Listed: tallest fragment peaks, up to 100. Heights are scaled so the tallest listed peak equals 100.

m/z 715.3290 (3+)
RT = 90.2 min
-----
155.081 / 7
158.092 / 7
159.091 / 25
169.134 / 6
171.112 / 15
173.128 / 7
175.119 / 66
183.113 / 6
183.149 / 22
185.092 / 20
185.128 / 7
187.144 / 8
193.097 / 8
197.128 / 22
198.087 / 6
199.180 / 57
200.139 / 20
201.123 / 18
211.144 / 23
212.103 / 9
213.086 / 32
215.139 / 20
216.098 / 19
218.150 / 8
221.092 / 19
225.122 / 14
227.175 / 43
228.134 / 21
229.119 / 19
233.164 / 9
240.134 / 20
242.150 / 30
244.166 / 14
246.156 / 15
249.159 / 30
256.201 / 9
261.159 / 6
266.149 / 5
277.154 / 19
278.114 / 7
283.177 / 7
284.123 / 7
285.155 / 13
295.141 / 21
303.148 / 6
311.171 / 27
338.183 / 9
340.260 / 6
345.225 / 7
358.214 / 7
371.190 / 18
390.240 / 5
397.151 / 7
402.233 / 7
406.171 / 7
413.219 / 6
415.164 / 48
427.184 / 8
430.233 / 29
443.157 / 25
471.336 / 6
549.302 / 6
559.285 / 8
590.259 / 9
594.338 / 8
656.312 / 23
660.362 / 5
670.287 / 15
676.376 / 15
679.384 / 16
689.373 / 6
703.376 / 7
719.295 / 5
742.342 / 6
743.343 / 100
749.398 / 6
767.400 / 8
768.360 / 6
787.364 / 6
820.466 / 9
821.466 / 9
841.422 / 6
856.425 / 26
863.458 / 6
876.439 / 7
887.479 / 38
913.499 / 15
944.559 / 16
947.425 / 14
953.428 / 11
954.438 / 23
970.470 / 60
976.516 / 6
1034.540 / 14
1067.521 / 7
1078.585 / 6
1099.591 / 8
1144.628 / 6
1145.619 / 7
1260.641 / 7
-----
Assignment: (cam)-GPFVEAEVPDVDLEC(cam)PDAK - very weak
Precursor neutral mass: 2142.965 Da
Matched peaks: y2-H2O = 200.139, y2-NH3 = 201.123, b2 = 212.103, y2 = 218.150, y4 = 430.233, y5 = 590.259, y6 = 719.295, b7 = 787.364, y8 = 947.425

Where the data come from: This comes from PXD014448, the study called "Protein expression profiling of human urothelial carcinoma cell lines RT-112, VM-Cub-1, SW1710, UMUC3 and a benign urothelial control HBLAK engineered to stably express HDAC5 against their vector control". The analysed material came from Homo sapiens. Conditions of this sample: strain: RT-112; material: cultured cells; genotype: HDAC5 overexpression (lentiviral); health: urothelial carcinoma; medium: DMEM GlutaMAX with 10% fetal calf serum. Protein cleavage by trypsin. MS instrument: Q Exactive | fragmentation: HCD.